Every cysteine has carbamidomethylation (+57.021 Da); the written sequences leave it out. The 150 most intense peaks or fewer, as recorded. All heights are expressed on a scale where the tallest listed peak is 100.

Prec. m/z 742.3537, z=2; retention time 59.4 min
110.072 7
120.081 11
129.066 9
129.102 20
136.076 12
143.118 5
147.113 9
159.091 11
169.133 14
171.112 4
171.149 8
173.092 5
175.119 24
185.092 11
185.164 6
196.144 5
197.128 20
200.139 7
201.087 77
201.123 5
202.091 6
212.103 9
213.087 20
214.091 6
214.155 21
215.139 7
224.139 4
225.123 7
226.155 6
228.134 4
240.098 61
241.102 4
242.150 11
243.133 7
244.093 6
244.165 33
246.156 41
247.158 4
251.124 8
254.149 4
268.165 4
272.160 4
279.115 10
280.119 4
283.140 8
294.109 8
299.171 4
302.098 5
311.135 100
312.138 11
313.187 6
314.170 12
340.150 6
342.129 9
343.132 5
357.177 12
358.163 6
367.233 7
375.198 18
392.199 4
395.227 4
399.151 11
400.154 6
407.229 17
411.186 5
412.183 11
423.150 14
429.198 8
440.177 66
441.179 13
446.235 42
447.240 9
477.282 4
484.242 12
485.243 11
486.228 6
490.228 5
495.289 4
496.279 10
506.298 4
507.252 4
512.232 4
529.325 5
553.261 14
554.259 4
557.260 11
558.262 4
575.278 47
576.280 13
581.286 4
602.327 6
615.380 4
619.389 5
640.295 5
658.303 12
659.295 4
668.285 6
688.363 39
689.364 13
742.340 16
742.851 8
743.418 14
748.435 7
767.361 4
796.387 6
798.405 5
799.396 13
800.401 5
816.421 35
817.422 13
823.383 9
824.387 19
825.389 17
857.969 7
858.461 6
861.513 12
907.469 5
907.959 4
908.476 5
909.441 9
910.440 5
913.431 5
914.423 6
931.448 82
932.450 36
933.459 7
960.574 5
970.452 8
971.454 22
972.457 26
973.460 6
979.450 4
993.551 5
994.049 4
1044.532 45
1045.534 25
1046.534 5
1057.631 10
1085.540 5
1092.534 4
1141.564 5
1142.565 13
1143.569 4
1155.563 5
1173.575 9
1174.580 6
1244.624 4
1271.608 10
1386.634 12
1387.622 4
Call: (pyro)-QQAELDQLEAEAR [0.99]
Cleavages seen: 11 of 12
From protein: Uncharacterized protein (PSYICH_LOCUS8518, A0A9P0GG61)
Species: Psylliodes chrysocephalus
Stretches of unproven order: Q1-Q2
Explained peaks: 173.092 -> int(AE-CO), 175.119 -> y(1), 201.087 -> int(AE), 202.091 -> int(AE) isotope, 212.103 -> a(2), 214.155 -> int(QL-CO), 215.139 -> int(EL-CO), 225.123 -> int(EL-H2O), 240.098 -> b(2), 241.102 -> b(2) isotope, 242.150 -> int(QL), 243.133 -> int(EL), 244.093 -> int(DQ), 246.156 -> y(2), 247.158 -> y(2) isotope, 283.140 -> a(3), 294.109 -> b(3)-NH3, 311.135 -> b(3), 312.138 -> b(3) isotope, 314.170 -> int(AEL), 340.150 -> int(ELD-H2O), 357.177 -> int(LDQ), 358.163 -> int(ELD), 375.198 -> y(3), 412.183 -> a(4), 423.150 -> b(4)-NH3, 429.198 -> int(AELD), 440.177 -> b(4), 441.179 -> b(4) isotope, 446.235 -> y(4), 447.240 -> y(4) isotope, 553.261 -> b(5), 554.259 -> b(5) isotope, 575.278 -> y(5), 576.280 -> y(5) isotope, 640.295 -> a(6), 668.285 -> b(6), 688.363 -> y(6), 689.364 -> y(6) isotope, 798.405 -> y(7)-H2O, 799.396 -> y(7)-NH3, 800.401 -> y(7)-NH3 isotope, 816.421 -> y(7), 817.422 -> y(7) isotope, 913.431 -> y(8)-H2O, 914.423 -> y(8)-NH3, 931.448 -> y(8), 932.450 -> y(8) isotope, 933.459 -> y(8) 2nd isotope, 1044.532 -> y(9), 1045.534 -> y(9) isotope, 1046.534 -> y(9) 2nd isotope, 1155.563 -> y(10)-H2O, 1173.575 -> y(10), 1174.580 -> y(10) isotope

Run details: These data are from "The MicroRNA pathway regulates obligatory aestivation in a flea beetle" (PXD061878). This one is from Psylliodes chrysocephalus. Sample details: material: whole body, adult females (pool of 4). Digested with trypsin. The peptide ions were fragmented by HCD; the mass spectrometer was Q Exactive.